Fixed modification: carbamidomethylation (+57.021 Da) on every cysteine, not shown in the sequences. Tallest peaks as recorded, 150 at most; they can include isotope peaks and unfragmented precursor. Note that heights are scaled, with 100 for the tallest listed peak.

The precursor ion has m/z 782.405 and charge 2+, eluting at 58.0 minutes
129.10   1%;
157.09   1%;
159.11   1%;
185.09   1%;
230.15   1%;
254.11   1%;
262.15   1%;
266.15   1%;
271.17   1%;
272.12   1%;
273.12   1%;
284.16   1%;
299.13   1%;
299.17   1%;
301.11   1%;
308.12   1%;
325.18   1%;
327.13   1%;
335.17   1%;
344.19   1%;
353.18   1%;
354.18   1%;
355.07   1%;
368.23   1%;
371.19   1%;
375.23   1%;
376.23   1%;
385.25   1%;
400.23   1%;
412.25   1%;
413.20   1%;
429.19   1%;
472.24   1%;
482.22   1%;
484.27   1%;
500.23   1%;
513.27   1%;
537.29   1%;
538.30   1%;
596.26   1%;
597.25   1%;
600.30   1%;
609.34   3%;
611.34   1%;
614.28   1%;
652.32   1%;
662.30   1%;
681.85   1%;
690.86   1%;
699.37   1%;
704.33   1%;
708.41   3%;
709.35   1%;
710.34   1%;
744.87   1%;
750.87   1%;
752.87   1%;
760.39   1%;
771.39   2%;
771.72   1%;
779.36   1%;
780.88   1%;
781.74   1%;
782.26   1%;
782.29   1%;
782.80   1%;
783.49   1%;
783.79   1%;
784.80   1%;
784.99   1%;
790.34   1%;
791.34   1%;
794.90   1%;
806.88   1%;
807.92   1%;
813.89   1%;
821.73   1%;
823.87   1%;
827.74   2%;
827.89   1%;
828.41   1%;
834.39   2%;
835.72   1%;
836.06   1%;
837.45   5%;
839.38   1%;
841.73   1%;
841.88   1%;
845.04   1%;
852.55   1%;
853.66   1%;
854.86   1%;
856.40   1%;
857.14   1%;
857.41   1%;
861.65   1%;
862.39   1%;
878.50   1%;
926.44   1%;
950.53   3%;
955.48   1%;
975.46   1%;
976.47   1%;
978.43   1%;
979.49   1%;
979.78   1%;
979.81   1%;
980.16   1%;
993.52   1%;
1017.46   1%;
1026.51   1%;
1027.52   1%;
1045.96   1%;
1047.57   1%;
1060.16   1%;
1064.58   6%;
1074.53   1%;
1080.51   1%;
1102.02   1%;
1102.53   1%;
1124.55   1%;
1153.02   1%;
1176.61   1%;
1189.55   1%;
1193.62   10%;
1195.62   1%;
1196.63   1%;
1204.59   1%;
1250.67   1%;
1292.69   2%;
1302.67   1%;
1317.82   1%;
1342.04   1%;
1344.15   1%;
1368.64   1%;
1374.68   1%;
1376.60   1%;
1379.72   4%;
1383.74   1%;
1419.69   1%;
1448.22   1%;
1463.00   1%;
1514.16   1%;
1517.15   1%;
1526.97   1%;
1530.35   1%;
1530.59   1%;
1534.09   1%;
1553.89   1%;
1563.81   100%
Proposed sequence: SPSVENLEVAYISR
Probability: 99%
Share of listed intensity explained: 84%
Cleavages seen: 11 of 13
Taxon: Cuniculiplasma divulgatum
Identified fragments: 254.11 (b3-H2O+) | 262.15 (y2+) | 272.12 (b3+) | 273.12 (b3+ isotope) | 284.16 (internal PSV) | 353.18 (b4-H2O+) | 354.18 (b4-H2O+ isotope) | 371.19 (b4+) | 375.23 (y3+) | 376.23 (y3+ isotope) | 413.20 (internal PSVE) | 472.24 (a5+) | 482.22 (b5-H2O+) | 500.23 (b5+) | 538.30 (y4+) | 597.25 (b6-NH3+) | 609.34 (y5+) | 614.28 (b6+) | 681.85 (y12-NH3++) | 708.41 (y6+) | 709.35 (b7-H2O+) | 710.34 (b7-NH3+) | 828.41 (a8+) | 837.45 (y7+) | 839.38 (b8-NH3+) | 856.40 (b8+) | 857.41 (b8+ isotope) | 950.53 (y8+) | 955.48 (b9+) | 1026.51 (b10+) | 1027.52 (b10+ isotope) | 1064.58 (y9+) | 1176.61 (y10-NH3+) | 1193.62 (y10+) | 1292.69 (y11+) | 1302.67 (b12+) | 1379.72 (y12+) | 1563.81 (precursor+)

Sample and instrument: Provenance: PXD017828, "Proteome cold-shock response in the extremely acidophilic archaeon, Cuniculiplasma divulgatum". The specimen is from Cuniculiplasma divulgatum. The sample: strain: S5 (JCM 30642T); material: cells; medium: modified DSMZ medium 88. Protease: trypsin.